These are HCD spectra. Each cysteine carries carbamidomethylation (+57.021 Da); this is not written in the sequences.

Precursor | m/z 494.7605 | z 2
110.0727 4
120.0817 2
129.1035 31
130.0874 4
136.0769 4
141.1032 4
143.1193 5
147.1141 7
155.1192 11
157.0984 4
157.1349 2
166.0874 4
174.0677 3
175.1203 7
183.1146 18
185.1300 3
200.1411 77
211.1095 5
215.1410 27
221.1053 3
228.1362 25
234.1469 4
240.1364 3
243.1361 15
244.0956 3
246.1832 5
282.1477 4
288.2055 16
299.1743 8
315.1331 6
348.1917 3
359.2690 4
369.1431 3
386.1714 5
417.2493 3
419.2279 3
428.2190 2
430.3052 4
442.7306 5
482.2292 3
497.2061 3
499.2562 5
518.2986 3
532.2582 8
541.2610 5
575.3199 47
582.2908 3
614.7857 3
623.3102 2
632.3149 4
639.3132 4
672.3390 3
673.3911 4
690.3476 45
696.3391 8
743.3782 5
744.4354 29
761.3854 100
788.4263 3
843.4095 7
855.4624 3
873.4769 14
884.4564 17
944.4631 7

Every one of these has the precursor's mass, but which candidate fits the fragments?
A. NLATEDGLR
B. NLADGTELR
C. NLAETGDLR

Choice B, NLADGTELR. Per candidate, the matched b and y ions number 6 for A, 9 for B and 7 for C.

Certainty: firm
Annotation: y(1) = 175.1203; y(2) = 288.2055; y(3) = 417.2493; y(4) = 518.2986; y(5) = 575.3199; y(6) = 690.3476; y(7) = 761.3854; b(2) = 228.1362; b(3) = 299.1743; y(6)-H2O = 672.3390; y(7)-H2O = 743.3782; b(2)-NH3 = 211.1095; b(3)-NH3 = 282.1477; a(2) = 200.1411; internal LA-CO = 157.1349; internal LA = 185.1300; internal EL-CO = 215.1410; internal EL = 243.1361; internal ADG = 244.0956